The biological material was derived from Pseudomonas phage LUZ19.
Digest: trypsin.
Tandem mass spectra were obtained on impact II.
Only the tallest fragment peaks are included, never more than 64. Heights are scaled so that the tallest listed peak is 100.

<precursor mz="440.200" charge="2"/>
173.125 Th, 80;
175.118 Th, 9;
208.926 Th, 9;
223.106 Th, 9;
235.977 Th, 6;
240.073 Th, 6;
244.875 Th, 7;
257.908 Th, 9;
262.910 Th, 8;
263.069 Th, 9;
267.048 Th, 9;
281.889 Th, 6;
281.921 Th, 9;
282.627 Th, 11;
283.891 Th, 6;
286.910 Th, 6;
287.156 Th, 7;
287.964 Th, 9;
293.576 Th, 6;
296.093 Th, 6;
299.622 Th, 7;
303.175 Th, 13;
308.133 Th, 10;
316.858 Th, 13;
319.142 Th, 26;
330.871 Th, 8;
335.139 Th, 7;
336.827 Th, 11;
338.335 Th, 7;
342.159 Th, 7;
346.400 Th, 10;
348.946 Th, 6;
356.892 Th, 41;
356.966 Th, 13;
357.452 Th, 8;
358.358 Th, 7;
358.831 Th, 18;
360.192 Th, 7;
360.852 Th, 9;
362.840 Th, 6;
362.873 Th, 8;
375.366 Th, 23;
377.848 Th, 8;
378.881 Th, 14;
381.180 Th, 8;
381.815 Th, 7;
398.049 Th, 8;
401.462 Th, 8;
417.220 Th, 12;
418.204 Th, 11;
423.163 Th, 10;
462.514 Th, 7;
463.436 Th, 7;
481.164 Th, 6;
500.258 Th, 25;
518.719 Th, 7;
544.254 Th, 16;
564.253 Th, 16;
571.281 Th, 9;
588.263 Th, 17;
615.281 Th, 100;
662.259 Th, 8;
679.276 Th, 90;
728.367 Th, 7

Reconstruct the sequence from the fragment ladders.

The precursor at m/z 440.200, charge 2+, has a neutral mass of 878.385 Da.

Series: y; read from: C-terminus; start: water plus a proton (19.018):
y1 175.118: +156.100 = R
y2 303.175: +128.057 = Q
y3 417.220: +114.045 = N
y4 564.253: +147.033 = M(+15.99)
y5 679.276: +115.023 = D
Intact peptide (MH+) less the final y ion: 200.12 = perhaps L/I + S, or T + V (order unknown)

Partial sequence: [200.12]DM(+15.99)NQR.

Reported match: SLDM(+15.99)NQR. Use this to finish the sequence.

200.12: SL, 200.116 by calculation
The peptide's calculated mass is 878.392 Da.

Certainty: very strong
What each peak is: 173.125 a2+, 175.118 y1+, 282.627 y4++, 303.175 y2+, 417.220 y3+, 500.258 y4-CH4SO+, 564.253 y4+, 615.281 y5-CH4SO+, 662.259 y5-NH3+, 679.276 y5+, 728.367 y6-CH4SO+